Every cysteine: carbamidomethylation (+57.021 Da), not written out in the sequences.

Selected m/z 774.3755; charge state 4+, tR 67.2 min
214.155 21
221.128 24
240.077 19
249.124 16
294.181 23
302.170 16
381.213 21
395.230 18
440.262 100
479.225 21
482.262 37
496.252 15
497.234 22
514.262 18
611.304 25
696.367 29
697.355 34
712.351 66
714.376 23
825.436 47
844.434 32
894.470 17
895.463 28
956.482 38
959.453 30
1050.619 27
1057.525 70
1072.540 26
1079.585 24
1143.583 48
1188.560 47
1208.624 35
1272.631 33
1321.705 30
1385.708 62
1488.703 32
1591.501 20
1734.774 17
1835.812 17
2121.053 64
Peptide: QIGNTVTPTVTFTMDGDKMTMLTESTFK
P(correct): 99%
Could also be: none in contention
Modified residues: none
Chemical formula: C133H216N32O46S3
Precursor error: +0.7 ppm
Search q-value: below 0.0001
Species: Schistosoma mansoni
Precursor neutral mass: 3093.473 Da
Residues the ladder does not order: Q1-T5, V6-T7, P8-F12, M14-D15, G16-K18, F27-K28
Assigned peaks: 1057.525 y(9), 712.351 y(6), 1188.560 y(10), 825.436 y(7), 956.482 y(8), 482.262 y(4), 697.355 b(7)-NH3, 1488.703 y(13), 696.367 b(7)-H2O, 611.304 y(5), 221.128 TF-CO internal, 714.376 b(7), 294.181 y(2), 497.234 b(5)-NH3, 214.155 a(2), 514.262 b(5), 395.230 y(3), 1835.812 y(16), 1734.774 y(15), 894.470 b(9)-H2O, 249.124 TF internal, 496.252 b(5)-H2O
Probably co-isolated: TVTDTGFTLLEALDKM[Oxidation]EPPAR/3 at m/z 774.40, with 302.170 b(3), 440.262 y(4), 844.434 y(7), 1072.540 y(9), 1143.583 y(10), 1272.631 y(11), 1385.708 y(12), 2121.053 y(19)

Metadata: Species of origin: Schistosoma mansoni. Sample details: material: esophageal fragment; time: adult, 45 days after mouse infection. Digestion: trypsin.